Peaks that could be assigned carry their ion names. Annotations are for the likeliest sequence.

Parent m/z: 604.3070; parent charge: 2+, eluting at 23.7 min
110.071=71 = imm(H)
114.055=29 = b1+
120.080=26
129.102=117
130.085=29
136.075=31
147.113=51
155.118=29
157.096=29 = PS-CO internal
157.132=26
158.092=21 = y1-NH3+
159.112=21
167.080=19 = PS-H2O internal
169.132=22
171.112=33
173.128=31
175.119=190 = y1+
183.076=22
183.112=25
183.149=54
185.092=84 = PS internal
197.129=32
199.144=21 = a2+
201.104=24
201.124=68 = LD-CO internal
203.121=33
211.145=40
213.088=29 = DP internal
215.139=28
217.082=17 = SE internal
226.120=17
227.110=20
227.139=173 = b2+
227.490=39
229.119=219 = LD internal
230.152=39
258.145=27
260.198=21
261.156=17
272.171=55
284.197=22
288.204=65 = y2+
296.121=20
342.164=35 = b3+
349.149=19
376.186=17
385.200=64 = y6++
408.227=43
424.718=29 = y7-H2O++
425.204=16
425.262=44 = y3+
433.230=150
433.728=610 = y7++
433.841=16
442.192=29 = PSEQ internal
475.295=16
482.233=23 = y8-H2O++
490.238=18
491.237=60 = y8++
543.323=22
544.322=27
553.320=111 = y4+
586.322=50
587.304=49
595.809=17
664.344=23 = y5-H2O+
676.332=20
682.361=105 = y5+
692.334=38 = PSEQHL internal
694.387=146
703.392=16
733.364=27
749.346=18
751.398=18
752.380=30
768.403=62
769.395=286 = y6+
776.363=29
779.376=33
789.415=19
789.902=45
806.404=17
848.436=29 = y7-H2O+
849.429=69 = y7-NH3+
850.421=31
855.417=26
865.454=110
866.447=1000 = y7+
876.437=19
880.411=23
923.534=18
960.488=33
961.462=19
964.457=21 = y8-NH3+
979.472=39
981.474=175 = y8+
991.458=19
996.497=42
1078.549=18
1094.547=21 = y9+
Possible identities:
1) [Acetyl]-ALDPSEQHLR	very strong, 99%
PTMs: acetylation on the N-terminus
Chemical formula: C51H82N16O18
Calculated mass: 1206.5993 Da
Precursor mass error: +0.1 ppm
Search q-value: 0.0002
Protein match: COX assembly mitochondrial protein homolog (CMC1, Q3SZM6)
Residues: 2-11
Order taken from the database: none

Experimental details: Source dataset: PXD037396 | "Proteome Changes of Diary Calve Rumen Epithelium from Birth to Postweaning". Organism(s): Bos taurus. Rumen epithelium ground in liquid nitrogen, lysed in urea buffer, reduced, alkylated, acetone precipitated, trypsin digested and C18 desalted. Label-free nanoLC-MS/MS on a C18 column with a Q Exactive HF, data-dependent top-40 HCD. Conditions of this sample: strain: Holstein; material: rumen epithelium. The proteins underwent trypsin digestion. Acquired on Q Exactive HF with HCD.